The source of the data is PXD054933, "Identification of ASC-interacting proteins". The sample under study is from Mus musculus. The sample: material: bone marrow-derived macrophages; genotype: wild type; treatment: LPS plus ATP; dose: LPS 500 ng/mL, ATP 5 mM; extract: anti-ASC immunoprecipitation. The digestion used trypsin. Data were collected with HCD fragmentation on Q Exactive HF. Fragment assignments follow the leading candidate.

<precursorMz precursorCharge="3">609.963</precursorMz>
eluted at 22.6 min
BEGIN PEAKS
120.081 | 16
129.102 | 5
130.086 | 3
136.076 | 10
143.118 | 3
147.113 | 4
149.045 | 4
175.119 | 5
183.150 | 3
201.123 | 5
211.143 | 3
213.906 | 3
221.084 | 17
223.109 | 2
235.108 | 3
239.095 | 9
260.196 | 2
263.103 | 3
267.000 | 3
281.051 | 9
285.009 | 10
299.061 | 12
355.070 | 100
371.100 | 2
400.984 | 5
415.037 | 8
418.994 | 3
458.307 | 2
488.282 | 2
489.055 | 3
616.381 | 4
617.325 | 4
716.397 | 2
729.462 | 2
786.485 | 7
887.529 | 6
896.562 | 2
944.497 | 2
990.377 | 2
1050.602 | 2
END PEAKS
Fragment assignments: 175.119 y1 +R; 488.282 y4 +ALE; 617.325 y5 +E; 716.397 y6 +V; 944.497 y8 +DL; 263.103 b2 +FD; 235.108 a2; 120.081 imm. F; 136.076 imm. Y
ID: FDGTGYDKDLVEALER
Confidence: 90%
Modified residues: none
Elemental formula: C80H122N20O29
Share of listed intensity explained: 16%
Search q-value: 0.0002
Protein match: Katanin p60 ATPase-containing subunit A1 (Katna1, Q9WV86)
Measured neutral mass: 1826.867 Da
Probable second peptide in the scan: GIYTGLSAGLLR (2+, m/z 610.85): 458.307 y4; 616.381 y6; 729.462 y7; 786.485 y8; 887.529 y9